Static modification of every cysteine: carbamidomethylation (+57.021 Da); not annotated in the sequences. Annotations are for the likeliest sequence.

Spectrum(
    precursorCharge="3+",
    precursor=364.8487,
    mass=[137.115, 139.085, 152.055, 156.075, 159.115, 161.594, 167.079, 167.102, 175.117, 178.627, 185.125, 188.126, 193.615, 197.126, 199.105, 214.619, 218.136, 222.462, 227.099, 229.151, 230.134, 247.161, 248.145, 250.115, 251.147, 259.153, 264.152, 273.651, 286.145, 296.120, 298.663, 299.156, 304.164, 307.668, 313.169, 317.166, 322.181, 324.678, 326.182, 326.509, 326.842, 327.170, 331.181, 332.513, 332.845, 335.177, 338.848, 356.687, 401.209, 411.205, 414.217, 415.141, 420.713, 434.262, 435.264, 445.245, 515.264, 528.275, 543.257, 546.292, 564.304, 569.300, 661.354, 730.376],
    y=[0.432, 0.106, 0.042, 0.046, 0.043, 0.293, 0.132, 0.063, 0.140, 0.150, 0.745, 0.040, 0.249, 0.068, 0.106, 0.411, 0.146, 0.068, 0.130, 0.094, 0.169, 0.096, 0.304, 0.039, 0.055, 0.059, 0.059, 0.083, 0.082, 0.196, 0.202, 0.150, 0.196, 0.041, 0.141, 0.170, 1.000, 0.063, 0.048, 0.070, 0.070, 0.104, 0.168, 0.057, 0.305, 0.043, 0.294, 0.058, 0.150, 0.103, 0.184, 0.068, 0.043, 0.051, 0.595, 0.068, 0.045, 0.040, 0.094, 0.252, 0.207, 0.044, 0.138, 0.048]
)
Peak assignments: {"y2^2": 161.59, "y1": 185.13, "int. PE-CO": 199.11, "y3^2": 218.14, "int. PE": 227.10, "b2-H2O": 247.16, "b2-NH3": 248.15, "int. IH": 251.15, "y4-H2O^2": 273.65, "y2": 322.18, "y5^2": 331.18, "b3-NH3": 415.14, "y3": 435.26, "y4-H2O": 546.29, "y4": 564.30, "y5": 661.35, "y6-H3PO4": 730.38}
First choice: QK[Label:13C(6)15N(2)]S[Phospho]PEIHR[Label:13C(6)15N(4)], probability 99%
Error: -0.1 ppm | Matched intensity: 45% | Source protein: Bcl-2-associated transcription factor 1 (BCLAF1, Q9NYF8) | Species: Homo sapiens | Residues whose order the peaks leave open: Q1-S3

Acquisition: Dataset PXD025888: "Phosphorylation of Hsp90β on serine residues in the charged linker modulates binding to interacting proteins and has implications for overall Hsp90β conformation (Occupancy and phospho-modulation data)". The sample originates from Homo sapiens. The instrument in this experiment was Orbitrap Fusion.